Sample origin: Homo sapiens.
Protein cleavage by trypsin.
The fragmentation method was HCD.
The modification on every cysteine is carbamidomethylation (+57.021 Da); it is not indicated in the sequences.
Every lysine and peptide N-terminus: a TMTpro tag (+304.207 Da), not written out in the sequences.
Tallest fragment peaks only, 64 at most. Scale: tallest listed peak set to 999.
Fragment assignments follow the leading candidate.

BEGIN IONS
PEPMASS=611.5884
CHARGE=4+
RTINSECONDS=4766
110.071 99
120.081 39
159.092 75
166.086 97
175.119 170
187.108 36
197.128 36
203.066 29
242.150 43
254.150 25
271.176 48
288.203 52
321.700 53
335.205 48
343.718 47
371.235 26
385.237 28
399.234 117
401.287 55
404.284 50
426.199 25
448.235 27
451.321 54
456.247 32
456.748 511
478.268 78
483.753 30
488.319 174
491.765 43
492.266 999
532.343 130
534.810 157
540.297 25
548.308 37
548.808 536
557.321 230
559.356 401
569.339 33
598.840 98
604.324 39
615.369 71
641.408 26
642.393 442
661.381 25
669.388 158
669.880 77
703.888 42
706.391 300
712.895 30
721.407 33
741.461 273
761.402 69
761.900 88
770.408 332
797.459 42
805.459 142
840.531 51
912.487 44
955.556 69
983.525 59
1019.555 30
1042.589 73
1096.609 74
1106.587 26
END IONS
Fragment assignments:
mz,ion
175.12,y1
288.20,y2
401.29,y3
488.32,y4
559.36,y5
706.39,y6
805.46,y7
1019.56,y9
1106.59,y10
404.28,b1
532.34,b2
335.21,b3^2+
797.46,b4
399.23,b4^2+
912.49,b5
456.75,b5^2+
983.53,b6
492.27,b6^2+
1096.61,b7
548.81,b7^2+
712.90,b10^2+
770.41,b11^2+
271.18,y2-NH3
642.39,y6-CH4SO
741.46,y7-CH4SO
840.53,y8-CH4SO
955.56,y9-CH4SO
1042.59,y10-CH4SO
448.24,b5-NH3^2+
483.75,b6-NH3^2+
540.30,b7-NH3^2+
604.32,b8-NH3^2+
703.89,b10-H2O^2+
761.40,b11-H2O^2+
761.90,b11-NH3^2+
641.41,a3
203.07,SD internal
242.15,LQ internal
110.07,H immonium
Proposed peptide: VQHQDALQISDVVM[Oxidation]ASLLR, almost certain
PTMs: oxidation on M14; Calculated mass: 2442.3225 Da; Mass error: +0.8 ppm; Intensity explained: 78%; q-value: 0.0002; Source protein: Importin subunit beta-1 (KPNB1, Q14974); Observed mass: 2442.324 Da